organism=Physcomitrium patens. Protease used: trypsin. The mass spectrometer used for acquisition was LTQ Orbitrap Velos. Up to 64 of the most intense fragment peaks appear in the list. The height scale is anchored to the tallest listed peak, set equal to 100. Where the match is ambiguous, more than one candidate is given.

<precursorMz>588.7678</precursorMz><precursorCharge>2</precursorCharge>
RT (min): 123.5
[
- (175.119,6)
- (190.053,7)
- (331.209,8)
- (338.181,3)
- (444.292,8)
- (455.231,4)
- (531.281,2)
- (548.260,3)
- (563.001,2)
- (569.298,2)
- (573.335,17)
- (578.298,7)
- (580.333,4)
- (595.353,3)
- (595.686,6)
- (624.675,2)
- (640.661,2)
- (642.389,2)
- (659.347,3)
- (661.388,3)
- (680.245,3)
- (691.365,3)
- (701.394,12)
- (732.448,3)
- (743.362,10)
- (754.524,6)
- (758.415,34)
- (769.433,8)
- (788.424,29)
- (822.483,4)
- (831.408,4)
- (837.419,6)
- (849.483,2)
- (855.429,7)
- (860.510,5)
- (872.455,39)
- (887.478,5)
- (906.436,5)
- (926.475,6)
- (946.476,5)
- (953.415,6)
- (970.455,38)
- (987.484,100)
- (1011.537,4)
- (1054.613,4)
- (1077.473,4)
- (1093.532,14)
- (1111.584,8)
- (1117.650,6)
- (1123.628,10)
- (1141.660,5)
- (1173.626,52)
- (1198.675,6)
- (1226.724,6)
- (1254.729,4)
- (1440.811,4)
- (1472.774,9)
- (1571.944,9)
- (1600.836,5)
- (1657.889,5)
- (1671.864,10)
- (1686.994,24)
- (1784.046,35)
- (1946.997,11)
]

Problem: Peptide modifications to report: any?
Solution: Yes, this peptide has acetylation on the N-terminus and oxidation on M1.

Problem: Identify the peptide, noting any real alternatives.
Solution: [Acetyl]-M[Oxidation]DNGQELGVR
Est. probability: 0.99
Lower-ranked matches: -

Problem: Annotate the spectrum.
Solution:
mz,ion
175.119,y1+
190.053,b1+
331.209,y3+
444.292,y4+
573.335,y5+
701.394,y6+
758.415,y7+
855.429,y8-NH3+
872.455,y8+
970.455,y9-NH3+
987.484,y9+